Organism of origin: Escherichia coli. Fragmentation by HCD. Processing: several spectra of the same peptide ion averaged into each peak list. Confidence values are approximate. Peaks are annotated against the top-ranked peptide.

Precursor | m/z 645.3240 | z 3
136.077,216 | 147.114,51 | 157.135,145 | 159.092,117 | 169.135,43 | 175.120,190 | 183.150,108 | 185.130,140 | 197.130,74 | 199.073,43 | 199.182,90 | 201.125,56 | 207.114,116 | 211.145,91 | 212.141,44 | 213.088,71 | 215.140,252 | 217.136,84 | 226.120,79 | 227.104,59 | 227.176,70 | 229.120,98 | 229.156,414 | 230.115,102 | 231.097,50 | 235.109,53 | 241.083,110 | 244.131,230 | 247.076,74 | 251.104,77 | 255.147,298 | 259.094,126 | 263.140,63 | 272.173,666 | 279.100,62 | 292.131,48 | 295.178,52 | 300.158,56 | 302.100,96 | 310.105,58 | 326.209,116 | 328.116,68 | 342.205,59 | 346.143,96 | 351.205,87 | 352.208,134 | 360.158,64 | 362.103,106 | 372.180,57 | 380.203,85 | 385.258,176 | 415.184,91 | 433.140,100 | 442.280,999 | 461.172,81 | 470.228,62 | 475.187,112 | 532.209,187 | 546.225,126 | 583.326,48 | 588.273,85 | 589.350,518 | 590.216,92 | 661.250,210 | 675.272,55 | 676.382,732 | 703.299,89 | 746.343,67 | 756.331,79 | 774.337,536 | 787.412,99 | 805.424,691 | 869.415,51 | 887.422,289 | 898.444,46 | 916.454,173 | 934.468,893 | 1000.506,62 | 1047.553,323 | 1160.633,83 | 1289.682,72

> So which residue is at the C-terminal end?
It is arginine (R).

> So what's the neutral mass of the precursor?
With 1.00728 as the proton mass, (m/z − 1.00728) × 3 = 1932.950 Da.

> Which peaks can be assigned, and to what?
m/z 175.120: y1+ +R
m/z 272.173: y2+ +P
m/z 385.258: y3+ +L
m/z 442.280: y4+ +G
m/z 589.350: y5+ +F
m/z 295.178: y5++
m/z 676.382: y6+ +S
m/z 805.424: y7+ +E
m/z 934.468: y8+ +E
m/z 1047.553: y9+ +I
m/z 1160.633: y10+ +I
m/z 1289.682: y11+ +E
m/z 185.130: b2+ +IA
m/z 300.158: b3+ +D
m/z 415.184: b4+ +D
m/z 546.225: b5+ +M
m/z 774.337: b7+ +VE
m/z 887.422: b8+ +I
m/z 1000.506: b9+ +I
m/z 255.147: y2-NH3+
m/z 787.412: y7-H2O+
m/z 916.454: y8-H2O+
m/z 756.331: b7-H2O+
m/z 869.415: b8-H2O+
m/z 157.135: a2+
m/z 746.343: a7+
m/z 183.150: LP-CO internal
m/z 199.182: II-CO internal
m/z 201.125: VE-CO internal
m/z 207.114: SF-CO internal
m/z 211.145: LP internal
m/z 227.176: II internal
m/z 229.120: VE internal
m/z 231.097: EE-CO internal
m/z 235.109: SF internal
m/z 241.083: EE-H2O internal
m/z 247.076: DM internal
m/z 259.094: EE internal
m/z 292.131: SFG internal
m/z 302.100: ADD internal
m/z 342.205: VEI internal
m/z 346.143: DMV internal
m/z 360.158: MVE internal
m/z 362.103: DDM internal
m/z 372.180: IEE internal
m/z 433.140: ADDM internal
m/z 461.172: DDMV internal
m/z 475.187: DMVE internal

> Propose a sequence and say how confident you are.
IADDMVEIIEESFGLPR
Estimated confidence: 0.99

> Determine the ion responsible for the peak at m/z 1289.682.
The identity of the m/z 1289.682 peak is y11+: the last 11 residues (EIIEESFGLPR), charge 1+.

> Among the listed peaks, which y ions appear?
y1, y2, y3, y4, y5, y6, y7, y8, y9, y10 and y11.

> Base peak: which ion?
mz=442.280; ion=y4+; description=the last 4 residues (GLPR), charge 1+